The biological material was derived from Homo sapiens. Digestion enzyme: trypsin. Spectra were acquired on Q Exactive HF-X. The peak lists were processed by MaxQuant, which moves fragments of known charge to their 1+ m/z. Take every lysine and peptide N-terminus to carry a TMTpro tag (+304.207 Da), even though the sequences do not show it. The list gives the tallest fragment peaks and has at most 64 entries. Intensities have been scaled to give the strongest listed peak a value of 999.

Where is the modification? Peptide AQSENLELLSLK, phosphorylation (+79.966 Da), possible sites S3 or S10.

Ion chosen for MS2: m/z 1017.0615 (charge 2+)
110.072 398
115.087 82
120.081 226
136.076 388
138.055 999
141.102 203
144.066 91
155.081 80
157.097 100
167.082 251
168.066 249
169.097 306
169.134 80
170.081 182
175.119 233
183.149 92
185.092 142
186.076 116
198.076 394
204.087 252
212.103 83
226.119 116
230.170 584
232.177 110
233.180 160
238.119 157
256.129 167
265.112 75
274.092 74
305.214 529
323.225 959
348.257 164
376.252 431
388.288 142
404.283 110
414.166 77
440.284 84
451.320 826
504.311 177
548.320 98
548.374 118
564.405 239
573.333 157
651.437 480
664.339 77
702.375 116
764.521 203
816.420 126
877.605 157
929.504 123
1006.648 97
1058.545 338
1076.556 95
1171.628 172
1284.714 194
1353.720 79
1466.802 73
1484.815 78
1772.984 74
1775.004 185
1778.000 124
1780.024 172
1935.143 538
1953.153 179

A modification at S3 accounts for y3 at 651.437, y4 at 764.521 and y5 at 877.605, whereas one at S10 does not. The answer is S3, corresponding to AQS[Phospho]ENLELLSLK.

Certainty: very high, 99%
Labelled peaks:
305.21	cleaved tag
348.26	a1
376.25	b1
451.32	y1
504.31	b2
564.41	y2
573.33	b3-H3PO4
651.44	y3
702.38	b4-H3PO4
764.52	y4
816.42	b5-H3PO4
877.61	y5
929.50	b6-H3PO4
1006.65	y6
1058.55	b7-H3PO4
1171.63	b8-H3PO4
1284.71	b9-H3PO4